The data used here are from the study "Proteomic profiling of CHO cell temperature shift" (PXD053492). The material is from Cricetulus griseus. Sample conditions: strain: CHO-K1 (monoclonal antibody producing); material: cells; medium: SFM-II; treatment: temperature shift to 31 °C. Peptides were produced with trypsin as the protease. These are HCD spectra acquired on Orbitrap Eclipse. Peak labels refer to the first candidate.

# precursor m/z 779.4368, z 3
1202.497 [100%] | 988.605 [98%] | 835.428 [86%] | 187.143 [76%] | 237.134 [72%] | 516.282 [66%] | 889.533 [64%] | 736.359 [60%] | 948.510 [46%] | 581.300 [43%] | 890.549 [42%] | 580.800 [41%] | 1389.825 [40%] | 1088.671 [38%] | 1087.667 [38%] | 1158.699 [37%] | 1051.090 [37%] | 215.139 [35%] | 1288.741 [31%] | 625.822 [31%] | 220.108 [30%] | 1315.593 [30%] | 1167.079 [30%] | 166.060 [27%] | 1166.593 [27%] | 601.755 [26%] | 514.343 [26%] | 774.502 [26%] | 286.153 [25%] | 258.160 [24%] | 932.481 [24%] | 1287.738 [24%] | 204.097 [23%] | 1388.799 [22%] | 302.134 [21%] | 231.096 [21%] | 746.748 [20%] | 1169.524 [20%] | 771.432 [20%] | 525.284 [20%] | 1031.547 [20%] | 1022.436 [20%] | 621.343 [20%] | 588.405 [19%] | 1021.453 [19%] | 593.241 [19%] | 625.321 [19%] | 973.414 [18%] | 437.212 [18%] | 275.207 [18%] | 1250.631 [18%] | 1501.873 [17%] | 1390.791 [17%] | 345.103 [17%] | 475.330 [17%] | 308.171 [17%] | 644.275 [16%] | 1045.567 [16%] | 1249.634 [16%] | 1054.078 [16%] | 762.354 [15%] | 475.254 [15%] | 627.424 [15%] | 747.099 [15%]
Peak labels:
275.207	y2 +KK
475.330	y4 +SI
588.405	y5 +L
774.502	y7 +SV
889.533	y8 +D
988.605	y9 +V
1087.667	y10 +V
1158.699	y11 +A
1287.738	y12 +E
1388.799	y13 +T
1501.873	y14 +L
237.134	b2 +VH
308.171	b3 +A
437.212	b4 +E
621.343	b6 +LA
736.359	b7 +D
835.428	b8 +V
948.510	b9 +L
525.284	b10(2+) +T
1249.634	b12 +EA
625.321	b12(2+)
1031.547	b20(2+)
516.282	b10-H2O(2+)
580.800	b11-H2O(2+)
187.143	internal LT-CO
215.139	internal LT
231.096	internal TE
302.134	internal TEA
581.300	b11-H2O(2+) 13C
1088.671	y10 13C
1250.631	b12 13C
1288.741	y12 13C
Top hit: VHAELADVLTEAVVDSVLSIKK
Conf.: 99%
Next best: none
PTMs: none; Elemental formula: C104H178N26O34; Monoisotopic mass: 2335.2999 Da; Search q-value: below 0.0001; Precursor neutral mass: 2335.289 Da